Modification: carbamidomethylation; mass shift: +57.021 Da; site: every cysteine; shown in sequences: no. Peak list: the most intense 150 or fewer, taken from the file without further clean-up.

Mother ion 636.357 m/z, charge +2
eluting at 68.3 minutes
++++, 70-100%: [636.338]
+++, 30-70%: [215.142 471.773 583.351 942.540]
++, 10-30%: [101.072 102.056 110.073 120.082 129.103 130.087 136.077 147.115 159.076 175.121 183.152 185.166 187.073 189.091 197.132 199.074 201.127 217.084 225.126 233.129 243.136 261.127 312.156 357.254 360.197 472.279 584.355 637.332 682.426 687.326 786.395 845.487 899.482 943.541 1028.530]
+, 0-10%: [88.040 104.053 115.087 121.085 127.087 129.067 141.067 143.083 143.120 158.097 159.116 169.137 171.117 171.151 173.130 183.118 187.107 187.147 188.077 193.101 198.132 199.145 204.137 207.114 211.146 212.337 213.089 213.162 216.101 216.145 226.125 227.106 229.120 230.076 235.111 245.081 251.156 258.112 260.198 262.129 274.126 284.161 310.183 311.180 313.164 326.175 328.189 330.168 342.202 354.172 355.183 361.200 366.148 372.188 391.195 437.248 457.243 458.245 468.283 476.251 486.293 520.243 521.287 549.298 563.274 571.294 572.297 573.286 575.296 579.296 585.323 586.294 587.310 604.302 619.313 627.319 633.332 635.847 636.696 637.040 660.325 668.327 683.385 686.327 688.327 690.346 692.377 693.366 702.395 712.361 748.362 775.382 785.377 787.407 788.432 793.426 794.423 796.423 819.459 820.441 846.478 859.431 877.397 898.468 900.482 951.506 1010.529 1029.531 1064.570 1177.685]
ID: DTLPYVPEPIK (prob. 0.99)
Modified residues: none; Chemical formula: C60H94N12O18; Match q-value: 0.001; From protein: Protein ELYS (AHCTF1, Q8WYP5); Specificity: one end was not made by the enzyme; Residues whose order the peaks leave open: D1-T2
Ion assignments: y8 at 942.540, y5 at 583.351, y8++ at 471.773, y3 at 357.254, b2 at 217.084, y1-H2O at 129.103, y1 at 147.115, y8 isotope at 943.541, Imm-Y at 136.077, Imm-E at 102.056, b3-H2O at 312.156, b2-H2O at 199.074, y6 at 682.426, b7 at 786.395, internal PYV at 360.197, y7 at 845.487, y8++ isotope at 472.279, y5 isotope at 584.355, y1-NH3 at 130.087, a2 at 189.091, y4 at 486.293, internal PYVPE at 586.294, y2 at 260.198, y4-H2O at 468.283, b3 at 330.168, internal VPE at 326.175, a1 at 88.040, internal PYV isotope at 361.200

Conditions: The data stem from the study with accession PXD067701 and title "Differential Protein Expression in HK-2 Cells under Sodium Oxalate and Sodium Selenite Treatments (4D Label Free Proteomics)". organism=Homo sapiens. Sample details: strain: HK-2; material: cells; treatment: sodium oxalate. Protease: trypsin. Instrument = Q Exactive; fragmentation = HCD.